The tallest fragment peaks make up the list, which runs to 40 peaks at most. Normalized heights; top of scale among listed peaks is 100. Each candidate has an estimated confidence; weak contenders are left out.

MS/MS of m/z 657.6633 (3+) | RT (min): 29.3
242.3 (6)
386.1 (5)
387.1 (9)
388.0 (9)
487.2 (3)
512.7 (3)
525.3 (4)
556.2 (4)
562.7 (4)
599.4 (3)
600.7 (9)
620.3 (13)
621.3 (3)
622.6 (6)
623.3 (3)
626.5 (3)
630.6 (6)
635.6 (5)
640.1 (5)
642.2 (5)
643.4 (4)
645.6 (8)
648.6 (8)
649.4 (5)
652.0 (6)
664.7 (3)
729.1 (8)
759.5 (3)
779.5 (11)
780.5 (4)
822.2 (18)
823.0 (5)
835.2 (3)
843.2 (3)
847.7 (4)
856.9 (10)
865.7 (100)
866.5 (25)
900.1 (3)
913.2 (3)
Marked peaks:
242.3: b(2)
525.3: y(4)
599.4: b(6)-NH3
620.3: y(16)(3+)
729.1: y(12)(2+)
759.5: b(14)(2+)
822.2: y(14)(2+)
856.9: y(15)-H2O(2+) or y(15)-NH3(2+)
865.7: y(15)(2+)
913.2: b(16)(2+)
Matches:
#1 LKSGETTTEEEIKAFC[Carbamidomethyl]K (confidence 99%)
Mods: carbamidomethylation on C16 | Chemical formula: C84H139N21O31S | Cleavages seen: 7 of 16 | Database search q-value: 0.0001 | Observed mass: 1969.968 Da

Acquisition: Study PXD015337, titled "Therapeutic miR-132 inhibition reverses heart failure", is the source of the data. Derived from Rattus norvegicus. Sample details: material: neonatal rat cardiomyocytes, membrane protein fraction. Digest: trypsin. Acquired on Orbitrap Fusion Lumos. Low-resolution MS/MS; allow 0.5 m/z on fragment masses.